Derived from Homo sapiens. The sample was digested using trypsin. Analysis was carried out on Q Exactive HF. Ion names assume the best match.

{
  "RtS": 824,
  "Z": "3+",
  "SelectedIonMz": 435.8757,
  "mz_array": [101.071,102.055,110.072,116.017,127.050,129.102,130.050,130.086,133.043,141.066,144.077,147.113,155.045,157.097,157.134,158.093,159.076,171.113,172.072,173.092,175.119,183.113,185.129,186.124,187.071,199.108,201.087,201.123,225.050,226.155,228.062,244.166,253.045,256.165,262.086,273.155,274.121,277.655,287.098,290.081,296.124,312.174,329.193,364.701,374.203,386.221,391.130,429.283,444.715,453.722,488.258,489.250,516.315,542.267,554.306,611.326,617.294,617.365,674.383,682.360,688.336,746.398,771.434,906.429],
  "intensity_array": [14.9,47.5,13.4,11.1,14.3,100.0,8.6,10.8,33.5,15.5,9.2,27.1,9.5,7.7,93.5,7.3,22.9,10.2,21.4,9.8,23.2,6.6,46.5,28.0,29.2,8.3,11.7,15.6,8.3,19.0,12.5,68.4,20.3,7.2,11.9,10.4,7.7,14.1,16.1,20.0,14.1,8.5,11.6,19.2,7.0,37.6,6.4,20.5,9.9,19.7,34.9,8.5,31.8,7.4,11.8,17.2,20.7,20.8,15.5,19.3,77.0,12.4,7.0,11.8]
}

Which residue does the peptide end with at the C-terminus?
That is lysine (K).

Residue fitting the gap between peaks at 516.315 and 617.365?
The residue matching the gap of 101.050 is threonine (T), residue mass 101.048.

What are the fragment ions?
y1 +K 147.113
y2 +P 244.166
y4 +GK 429.283
y5 +S 516.315
y6 +T 617.365
y7 +E 746.398
y8 +C(cam) 906.429
y8^2 453.722
b2 +NG 172.072
b3 +D 287.098
y1-18 129.102
y1-17 130.086
y2-18 226.155
y7-18^2 364.701
y8-18^2 444.715
b2-17 155.045
a2 144.077
int(SGK) 273.155
int(TSGK) 374.203
int(C(cam)ET) 391.130
imm(E) 102.055
imm(C(cam)) 133.043

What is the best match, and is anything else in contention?
NGDIC(cam)ETSGKPK
Chance of being right: 99%

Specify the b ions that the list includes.
b2 and b3.